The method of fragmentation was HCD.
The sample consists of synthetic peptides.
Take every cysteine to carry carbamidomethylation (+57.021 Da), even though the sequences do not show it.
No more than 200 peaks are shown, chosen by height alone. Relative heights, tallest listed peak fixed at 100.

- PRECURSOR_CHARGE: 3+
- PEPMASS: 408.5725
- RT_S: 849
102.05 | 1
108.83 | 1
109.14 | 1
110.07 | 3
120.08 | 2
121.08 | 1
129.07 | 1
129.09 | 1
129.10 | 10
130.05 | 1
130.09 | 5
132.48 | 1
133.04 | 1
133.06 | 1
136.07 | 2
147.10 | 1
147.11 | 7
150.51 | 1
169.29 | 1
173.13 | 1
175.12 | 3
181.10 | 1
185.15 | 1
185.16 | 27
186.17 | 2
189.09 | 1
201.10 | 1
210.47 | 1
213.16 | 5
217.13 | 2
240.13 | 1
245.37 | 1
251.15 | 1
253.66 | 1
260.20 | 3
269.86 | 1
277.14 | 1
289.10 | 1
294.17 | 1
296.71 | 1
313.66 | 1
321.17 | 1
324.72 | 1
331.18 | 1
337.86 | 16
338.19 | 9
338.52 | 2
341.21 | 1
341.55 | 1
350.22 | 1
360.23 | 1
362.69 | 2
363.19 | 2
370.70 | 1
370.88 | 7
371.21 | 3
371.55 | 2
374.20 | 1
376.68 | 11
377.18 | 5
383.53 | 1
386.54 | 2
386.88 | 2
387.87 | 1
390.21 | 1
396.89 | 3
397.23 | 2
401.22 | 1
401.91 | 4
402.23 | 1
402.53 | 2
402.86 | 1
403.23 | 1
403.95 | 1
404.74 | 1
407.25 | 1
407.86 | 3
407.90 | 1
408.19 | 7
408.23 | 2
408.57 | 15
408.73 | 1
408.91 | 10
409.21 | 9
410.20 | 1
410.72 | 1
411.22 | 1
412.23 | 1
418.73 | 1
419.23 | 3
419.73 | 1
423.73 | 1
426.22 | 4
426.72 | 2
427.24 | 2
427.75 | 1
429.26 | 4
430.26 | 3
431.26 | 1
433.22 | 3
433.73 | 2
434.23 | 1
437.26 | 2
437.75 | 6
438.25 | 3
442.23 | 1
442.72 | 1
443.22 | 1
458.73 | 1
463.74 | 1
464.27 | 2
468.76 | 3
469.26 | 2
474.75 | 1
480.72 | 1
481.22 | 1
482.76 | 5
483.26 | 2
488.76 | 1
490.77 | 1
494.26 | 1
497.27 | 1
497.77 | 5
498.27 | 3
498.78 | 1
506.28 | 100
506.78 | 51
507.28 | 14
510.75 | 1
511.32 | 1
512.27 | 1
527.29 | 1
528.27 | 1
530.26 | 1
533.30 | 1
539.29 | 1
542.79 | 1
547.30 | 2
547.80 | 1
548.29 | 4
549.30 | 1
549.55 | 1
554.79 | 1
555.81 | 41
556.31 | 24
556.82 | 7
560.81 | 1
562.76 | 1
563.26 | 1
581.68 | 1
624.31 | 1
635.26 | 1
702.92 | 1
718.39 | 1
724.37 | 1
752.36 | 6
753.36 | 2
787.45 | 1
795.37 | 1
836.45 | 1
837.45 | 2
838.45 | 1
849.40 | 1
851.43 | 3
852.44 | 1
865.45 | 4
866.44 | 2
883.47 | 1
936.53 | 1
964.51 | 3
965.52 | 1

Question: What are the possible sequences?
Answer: LVHRAVCQIK (99%)

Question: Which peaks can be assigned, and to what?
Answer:
ion	m/z
imm(H)	110.07
y1-H2O	129.10
y1-NH3	130.09
imm(C(cam))	133.04
y1	147.11
a2	185.16
a2+i	186.17
b2	213.16
b4²⁺	253.66
y2	260.20
CQ internal	289.10
HR internal	294.17
y8³⁺	337.86
y8³⁺+i	338.19
y8³⁺+2i	338.52
b3	350.22
y9³⁺	370.88
y9³⁺+i	371.21
y9³⁺+2i	371.55
precursor³⁺	408.57
precursor³⁺+i	408.91
b7²⁺	418.73
y7²⁺	437.75
y7²⁺+i	438.25
VHRA internal	464.27
b8²⁺	482.76
b8²⁺+i	483.26
y8-NH3²⁺	497.77
y8-NH3²⁺+i	498.27
y8²⁺	506.28
y8²⁺+i	506.78
y8²⁺+2i	507.28
y9-NH3²⁺	547.30
y9-NH3²⁺+i	547.80
y4	548.29
y4+i	549.30
y9²⁺	555.81
y9²⁺+i	556.31
y9²⁺+2i	556.82
y6	718.39
b8	964.51
b8+i	965.52